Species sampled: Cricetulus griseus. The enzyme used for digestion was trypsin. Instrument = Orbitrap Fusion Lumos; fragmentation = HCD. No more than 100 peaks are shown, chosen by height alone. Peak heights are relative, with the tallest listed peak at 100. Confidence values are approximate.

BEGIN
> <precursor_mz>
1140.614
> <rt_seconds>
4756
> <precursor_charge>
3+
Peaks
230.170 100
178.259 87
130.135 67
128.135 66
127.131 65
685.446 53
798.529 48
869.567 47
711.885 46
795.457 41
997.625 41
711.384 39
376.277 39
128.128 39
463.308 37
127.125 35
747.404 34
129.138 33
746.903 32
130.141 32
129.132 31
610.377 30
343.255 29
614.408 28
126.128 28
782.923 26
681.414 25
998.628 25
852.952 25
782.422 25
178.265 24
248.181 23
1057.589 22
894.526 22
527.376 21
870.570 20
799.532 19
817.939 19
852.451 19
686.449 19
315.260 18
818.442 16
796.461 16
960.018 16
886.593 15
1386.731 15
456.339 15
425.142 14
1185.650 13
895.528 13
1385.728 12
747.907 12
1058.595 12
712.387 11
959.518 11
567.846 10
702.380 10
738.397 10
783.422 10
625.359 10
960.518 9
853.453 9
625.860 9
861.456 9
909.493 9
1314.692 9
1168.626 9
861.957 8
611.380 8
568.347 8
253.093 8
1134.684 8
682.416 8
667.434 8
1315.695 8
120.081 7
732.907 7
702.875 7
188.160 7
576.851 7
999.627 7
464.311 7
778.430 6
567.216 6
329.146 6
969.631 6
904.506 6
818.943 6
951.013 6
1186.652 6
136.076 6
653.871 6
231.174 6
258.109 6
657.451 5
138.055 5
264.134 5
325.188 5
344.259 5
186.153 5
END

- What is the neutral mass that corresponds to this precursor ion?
  3418.820 Da, calculated as (m/z − 1.00728) × 3.

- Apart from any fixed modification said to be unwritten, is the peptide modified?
  Yes. Mods: a TMT 6/10/11-plex tag on the N-terminus, deamidation on N10 and a TMT 6/10/11-plex tag on K29.

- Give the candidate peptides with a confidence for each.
  (+229.16)-ILASALAQHN(+0.98)GDAAASLTVAEQYVNAFSK(+229.16) (very strong, 99%)

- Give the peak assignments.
  immonium F (120.081); reporter ion (126.128); reporter ion (127.125); reporter ion (127.131); reporter ion (128.128); reporter ion (128.135); reporter ion (129.132); reporter ion (129.138); reporter ion (130.135); reporter ion (130.141); immonium Y (136.076); cleaved tag (230.170); cleaved tag iso1 (231.174); internal HN(+0.98) (253.093); internal EQ (258.109); a1 (315.260); internal AEQ (329.146); b1 (343.255); b1 iso1 (344.259); y1 (376.277); internal HN(+0.98)GD (425.142); b2 (456.339); y2 (463.308); y2 iso1 (464.311); b3 (527.376); b9++ (567.846); b9++ iso1 (568.347); y3 (610.377); y3 iso1 (611.380); b4 (614.408); b10++ (625.359); b10++ iso1 (625.860); b11++ (653.871); a5 (657.451); b5-H2O (667.434); y4 (681.414); y4 iso1 (682.416); b5 (685.446); b5 iso1 (686.449); b12-H2O++ (702.380); b12++ (711.384); b12++ iso1 (711.885); b12++ iso2 (712.387); b13++ (746.903); b13++ iso1 (747.404); b13++ iso2 (747.907); y5-NH3 (778.430); b14++ (782.422); b14++ iso1 (782.923); b14++ iso2 (783.422); y5 (795.457); y5 iso1 (796.461); b6 (798.529); b6 iso1 (799.532); b15++ (817.939); b15++ iso1 (818.442); b15++ iso2 (818.943); b16-H2O++ (852.451); b16-H2O++ iso1 (852.952); b16-H2O++ iso2 (853.453); b16++ (861.456); b16++ iso1 (861.957); b7 (869.567); b7 iso1 (870.570); y6 (894.526); y6 iso1 (895.528); b17-NH3++ (909.493); b18-H2O++ (959.518); b18-H2O++ iso1 (960.018); b18-H2O++ iso2 (960.518); a8 (969.631); b8 (997.625); b8 iso1 (998.628); b8 iso2 (999.627); y7 (1057.589); y7 iso1 (1058.595); b9 (1134.684); y8-NH3 (1168.626); y8 (1185.650); y8 iso1 (1186.652); y9 (1314.692); y9 iso1 (1315.695); y10 (1385.728); y10 iso1 (1386.731)

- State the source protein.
  Stomatin-like protein 2, mitochondrial (Stoml2, A0A9J7FG60), residues 260 to 288 (shared; other genes: 1).

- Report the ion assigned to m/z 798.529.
  m/z 798.529: b6, the first 6 residues (ILASAL), charge 1+.